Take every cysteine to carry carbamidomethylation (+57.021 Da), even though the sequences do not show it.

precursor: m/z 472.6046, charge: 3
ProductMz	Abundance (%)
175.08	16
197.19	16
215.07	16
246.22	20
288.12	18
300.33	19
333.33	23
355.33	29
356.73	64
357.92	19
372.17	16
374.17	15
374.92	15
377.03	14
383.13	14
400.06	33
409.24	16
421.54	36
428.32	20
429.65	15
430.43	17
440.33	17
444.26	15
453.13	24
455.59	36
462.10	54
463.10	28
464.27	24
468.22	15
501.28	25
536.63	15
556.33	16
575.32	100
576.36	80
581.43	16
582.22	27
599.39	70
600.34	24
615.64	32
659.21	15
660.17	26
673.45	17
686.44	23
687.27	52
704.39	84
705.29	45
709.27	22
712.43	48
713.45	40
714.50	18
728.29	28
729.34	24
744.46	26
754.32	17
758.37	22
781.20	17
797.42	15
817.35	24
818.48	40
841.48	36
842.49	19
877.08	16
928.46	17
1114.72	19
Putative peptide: VKELELELESVK
Estimated confidence: 0.99
Could also be: none close
Mods: none
Elemental formula: C63H110N14O22
Intensity explained: 42%
Protein match: Centriole and centriolar satellite protein OFD1 (OFD1, O75665)
Location: 403-414
Protein's organism: Homo sapiens
Order not fixed by the main ion series: K2-E5, V11-K12
Labelled peaks: y5+ = 575.32; y6+ = 704.39; b5+ = 599.39; b6++ = 356.73; y4+ = 462.10; b6+ = 712.43; y6+ isotope = 705.29; b7+ = 841.48; b7++ = 421.54; y7+ = 817.35; b5+ isotope = 600.34; y3+ = 333.33; y2+ = 246.22; b7+ isotope = 842.49; b5++ = 300.33; y5++ = 288.12; y8-H2O+ = 928.46; y7++ = 409.24; y11++ = 659.21; y4-H2O+ = 444.26

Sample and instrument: The analysed material came from Homo sapiens. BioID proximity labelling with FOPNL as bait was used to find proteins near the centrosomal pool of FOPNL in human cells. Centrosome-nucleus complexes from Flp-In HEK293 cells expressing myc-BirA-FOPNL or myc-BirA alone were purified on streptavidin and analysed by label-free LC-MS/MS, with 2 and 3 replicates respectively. Conditions of this sample: strain: HEK293 Flp-In T-REx; material: centrosome-nucleus complexes; extract: streptavidin pull-down (BioID). enzyme=trypsin. The mass spectrometer used was Orbitrap Fusion, with CID as the fragmentation method. Expect fragment mass errors of up to 0.5 m/z.